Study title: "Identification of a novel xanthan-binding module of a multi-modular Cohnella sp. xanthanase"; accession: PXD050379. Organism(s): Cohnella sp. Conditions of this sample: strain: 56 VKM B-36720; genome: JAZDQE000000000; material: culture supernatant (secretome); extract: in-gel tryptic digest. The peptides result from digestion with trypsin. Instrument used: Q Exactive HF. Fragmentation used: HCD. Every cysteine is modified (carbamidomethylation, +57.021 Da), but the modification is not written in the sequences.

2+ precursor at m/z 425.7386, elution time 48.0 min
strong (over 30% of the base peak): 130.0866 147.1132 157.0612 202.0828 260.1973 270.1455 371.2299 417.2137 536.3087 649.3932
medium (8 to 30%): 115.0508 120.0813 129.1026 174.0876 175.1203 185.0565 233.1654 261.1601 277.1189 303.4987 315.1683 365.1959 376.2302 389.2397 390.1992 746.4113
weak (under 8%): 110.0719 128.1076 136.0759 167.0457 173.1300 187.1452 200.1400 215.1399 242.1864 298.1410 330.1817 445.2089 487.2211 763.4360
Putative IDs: {"SNLFEIK": "confident, 99%"}
PTMs: none | Bond coverage: 6 of 6 | From protein: Fe-S cluster assembly ATPase SufC (sufC, A0ABT6TFQ2) | Position in protein: 2-8 | Precursor neutral mass: 849.463 Da | Stretches of unproven order: none
Matched peaks:
* 120.08 = imm(F)
* 129.10 = y1-H2O
* 130.09 = y1-NH3
* 147.11 = y1
* 174.09 = a2
* 185.06 = b2-NH3
* 202.08 = b2
* 233.17 = int LF-CO
* 242.19 = y2-H2O
* 260.20 = y2
* 261.16 = int LF
* 277.12 = int FE
* 298.14 = b3-NH3
* 315.17 = b3
* 371.23 = y3-H2O
* 389.24 = y3
* 445.21 = b4-NH3
* 536.31 = y4
* 649.39 = y5
* 746.41 = y6-NH3
* 763.44 = y6